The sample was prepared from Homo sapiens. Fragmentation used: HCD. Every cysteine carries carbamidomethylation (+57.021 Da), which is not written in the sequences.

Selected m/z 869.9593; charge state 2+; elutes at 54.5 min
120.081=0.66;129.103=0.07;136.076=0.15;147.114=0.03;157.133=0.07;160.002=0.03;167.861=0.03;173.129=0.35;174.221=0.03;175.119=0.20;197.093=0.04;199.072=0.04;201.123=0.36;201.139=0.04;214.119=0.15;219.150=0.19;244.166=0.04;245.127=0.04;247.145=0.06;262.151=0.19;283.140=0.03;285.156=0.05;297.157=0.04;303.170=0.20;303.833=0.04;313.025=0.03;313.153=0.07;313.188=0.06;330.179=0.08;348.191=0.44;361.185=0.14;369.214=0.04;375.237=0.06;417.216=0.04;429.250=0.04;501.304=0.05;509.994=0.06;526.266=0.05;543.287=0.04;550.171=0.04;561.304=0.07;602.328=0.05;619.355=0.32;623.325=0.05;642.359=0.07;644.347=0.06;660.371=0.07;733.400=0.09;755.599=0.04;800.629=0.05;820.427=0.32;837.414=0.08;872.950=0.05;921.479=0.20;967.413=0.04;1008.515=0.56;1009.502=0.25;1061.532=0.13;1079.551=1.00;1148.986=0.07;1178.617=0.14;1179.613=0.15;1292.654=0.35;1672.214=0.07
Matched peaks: 175.119 (y1), 262.151 (y2), 375.237 (y3), 619.355 (y5), 733.400 (y6), 820.427 (y7), 921.479 (y8), 1008.515 (y9), 1079.551 (y10), 1178.617 (y11), 1292.654 (y12), 201.123 (b2), 348.191 (b3), 561.304 (b5), 660.371 (b6), 245.127 (y2-17), 602.328 (y5-17), 1061.532 (y10-18), 330.179 (b3-18), 429.250 (b4-18), 543.287 (b5-18), 642.359 (b6-18), 173.129 (a2), 214.119 (int. VN), 219.150 (int. FV-28), 247.145 (int. FV), 285.156 (int. NVA), 313.188 (int. VNV), 361.185 (int. FVN), 120.081 (imm F), 1179.613 (y11 13C)
Rank 1: SLFVNVASTSNPFLSR
Probability correct: 0.99
Formula: C78H123N21O24 | Calculated monoisotopic mass: 1737.9050 Da | Mass error: -0.5 ppm | Order not shown by the fragments: S1-L2, P12-F13